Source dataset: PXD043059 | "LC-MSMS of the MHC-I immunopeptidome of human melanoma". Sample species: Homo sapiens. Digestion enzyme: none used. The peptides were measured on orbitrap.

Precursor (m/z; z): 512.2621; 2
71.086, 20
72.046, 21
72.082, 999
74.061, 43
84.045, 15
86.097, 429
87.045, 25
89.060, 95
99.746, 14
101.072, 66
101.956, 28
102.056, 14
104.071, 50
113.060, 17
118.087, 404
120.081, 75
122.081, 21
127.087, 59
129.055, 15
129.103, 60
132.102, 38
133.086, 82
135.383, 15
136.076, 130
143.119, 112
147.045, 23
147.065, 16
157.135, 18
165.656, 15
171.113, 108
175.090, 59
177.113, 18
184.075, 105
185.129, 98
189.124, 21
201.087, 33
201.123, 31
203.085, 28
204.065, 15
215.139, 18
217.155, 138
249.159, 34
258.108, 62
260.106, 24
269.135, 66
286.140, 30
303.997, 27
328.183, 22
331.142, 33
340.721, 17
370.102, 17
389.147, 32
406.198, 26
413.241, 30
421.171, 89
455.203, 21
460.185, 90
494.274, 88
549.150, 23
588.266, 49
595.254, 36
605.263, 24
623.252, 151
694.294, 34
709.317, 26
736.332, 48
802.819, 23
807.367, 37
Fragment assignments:
118.087 → y1 +V
217.155 → y2 +V
203.085 → b2 +AM
331.142 → b3 +Q
460.185 → b4 +E
623.252 → b5 +Y
736.332 → b6 +I
807.367 → b7 +A
175.090 → a2
595.254 → a5
143.119 → int. AV-CO
157.135 → int. IA-CO
171.113 → int. AV
185.129 → int. IA
258.108 → int. QE
260.106 → int. MQ
389.147 → int. MQE
406.198 → int. EYI
421.171 → int. QEY
72.082 → imm V
84.045 → imm E-H2O
86.097 → imm L/I
101.072 → imm Q
102.056 → imm E
136.076 → imm Y
Best match: AMQEYIAVV
Confidence in the match: 0.99
Mods: none
Monoisotopic mass: 1022.5107 Da
Matched intensity: 68%
Bonds covered: 7 of 8
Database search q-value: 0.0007
Species: Homo sapiens